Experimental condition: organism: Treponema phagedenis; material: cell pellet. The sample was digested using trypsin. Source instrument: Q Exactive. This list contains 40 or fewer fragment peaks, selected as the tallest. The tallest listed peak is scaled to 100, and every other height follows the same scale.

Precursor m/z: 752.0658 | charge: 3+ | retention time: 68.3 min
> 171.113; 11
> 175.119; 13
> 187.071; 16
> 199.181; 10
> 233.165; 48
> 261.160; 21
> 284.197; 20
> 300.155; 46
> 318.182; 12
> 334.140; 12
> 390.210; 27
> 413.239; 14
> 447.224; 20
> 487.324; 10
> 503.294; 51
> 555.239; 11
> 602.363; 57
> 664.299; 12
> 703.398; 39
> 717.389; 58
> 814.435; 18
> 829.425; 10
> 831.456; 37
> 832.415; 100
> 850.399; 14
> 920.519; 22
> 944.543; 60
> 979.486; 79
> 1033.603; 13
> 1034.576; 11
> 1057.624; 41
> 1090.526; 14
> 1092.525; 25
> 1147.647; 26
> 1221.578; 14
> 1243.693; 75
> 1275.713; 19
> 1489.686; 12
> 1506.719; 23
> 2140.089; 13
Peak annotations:
175.119: y1
390.210: y3
503.294: y4
602.363: y5
717.389: y6
832.415: y7
979.486: y8
1221.578: y10
1506.719: y13
171.113: b2
284.197: b3
920.519: b9
1033.603: b10
1147.647: b11
1275.713: b12
1090.526: y9-NH3
1489.686: y13-NH3
Best match: IGLITLHGDLNQFDDVLSQR
Reliability: 99%
Modifications: none
Chemical formula: C99H160N28O32
Error: +0.1 ppm
Intensity explained: 49%
Backbone bonds with an ion: 13 of 19
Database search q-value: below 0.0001
From protein: LacI family transcriptional regulator (FUT82_08970, A0A0B7GY34)
Position in protein: 176-195
Stretches of unproven order: I1-G2, I4-H7, G8-D9, S18-Q19
Probable second peptide in the scan: LFGELLQSENILK (2+), giving b2 261.160, b3 318.182, b4 447.224, y4 487.324, y6 703.398, y7 831.456, y8 944.543, y9 1057.624, y11 1243.693